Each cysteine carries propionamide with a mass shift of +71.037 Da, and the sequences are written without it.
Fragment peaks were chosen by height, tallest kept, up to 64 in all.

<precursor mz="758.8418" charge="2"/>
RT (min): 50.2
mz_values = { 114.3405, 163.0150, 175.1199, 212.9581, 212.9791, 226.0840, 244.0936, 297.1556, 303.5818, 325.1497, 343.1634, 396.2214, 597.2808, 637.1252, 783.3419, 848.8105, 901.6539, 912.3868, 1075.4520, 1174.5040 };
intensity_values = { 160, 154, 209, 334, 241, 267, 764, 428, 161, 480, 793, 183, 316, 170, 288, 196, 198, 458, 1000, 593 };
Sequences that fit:
1. ENVVYEADMQYR [almost certain]
Elemental formula: C65H97N17O23S
Share of listed intensity explained: 70%
Backbone bonds with an ion: 7 of 11
Source protein: Integrin alpha-1 (ITGA1, F1MMN6)
Protein positions: 711-722
Protein's organism: Bos taurus
Observed mass: 1515.669 Da
Matched peaks:
175.1199,y1
226.0840,b2-H2O
244.0936,b2
325.1497,b3-H2O
343.1634,b3
597.2808,y4
783.3419,y6
912.3868,y7
1075.4520,y8
1174.5040,y9

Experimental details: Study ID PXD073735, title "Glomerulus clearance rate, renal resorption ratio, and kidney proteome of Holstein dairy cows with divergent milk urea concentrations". Material from Bos taurus was analysed. The sample: strain: German Holstein; material: kidney cortex and medulla; medium: total mixed ration, 15% crude protein. Proteolysis: trypsin. Which instrument? Q Exactive HF.